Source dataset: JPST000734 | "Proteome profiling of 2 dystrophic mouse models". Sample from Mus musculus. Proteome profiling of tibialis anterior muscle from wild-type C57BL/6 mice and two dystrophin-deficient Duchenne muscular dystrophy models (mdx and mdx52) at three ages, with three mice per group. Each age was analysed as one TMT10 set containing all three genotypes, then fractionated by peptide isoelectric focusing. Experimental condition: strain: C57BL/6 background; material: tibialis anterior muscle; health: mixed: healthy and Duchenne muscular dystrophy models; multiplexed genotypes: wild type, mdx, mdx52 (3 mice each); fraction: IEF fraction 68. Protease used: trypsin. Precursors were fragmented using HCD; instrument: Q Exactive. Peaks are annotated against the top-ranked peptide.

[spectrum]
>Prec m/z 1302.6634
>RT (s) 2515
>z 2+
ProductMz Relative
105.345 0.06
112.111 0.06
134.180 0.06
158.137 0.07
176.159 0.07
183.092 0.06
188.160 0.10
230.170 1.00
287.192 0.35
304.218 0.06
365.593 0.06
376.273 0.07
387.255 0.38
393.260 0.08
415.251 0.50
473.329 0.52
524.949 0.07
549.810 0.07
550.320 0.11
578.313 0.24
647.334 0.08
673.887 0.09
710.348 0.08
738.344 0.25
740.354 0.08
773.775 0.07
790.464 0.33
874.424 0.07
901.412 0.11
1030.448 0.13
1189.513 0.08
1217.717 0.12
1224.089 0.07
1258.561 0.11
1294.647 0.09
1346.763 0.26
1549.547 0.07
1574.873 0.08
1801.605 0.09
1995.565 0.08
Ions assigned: cleaved tag (230.170); y2 (473.329); b2 (415.251); a2 (387.255); b1 (287.192); y5 (790.464); y10 (1346.763); b4 (738.344); b3 (578.313); b6 (1030.448); y9 (1217.717); b5 (901.412); a3 (550.320); b8 (1258.561); y10++ (673.887); a4 (710.348); y12 (1574.873); y1 (376.273)
Peptide: (+229.16)-GQYC(+57.02)YELDETAVRPGYPK(+229.16)
ID confidence: 99%
Mods: a TMT 6/10/11-plex tag on the N-terminus, carbamidomethylation on C4 and a TMT 6/10/11-plex tag on K18
Chemical formula: C111[13C]8H180N26[15N]2O35S
Theoretical neutral mass: 2603.3096 Da
Intensity explained: 75%
Bonds covered: 11 of 17
Protein match: Vitronectin (Vtn, P29788)
Location: 176-193
Observed mass: 2603.312 Da
Order taken from the database: L7-D8, T10-R13, P14-Y16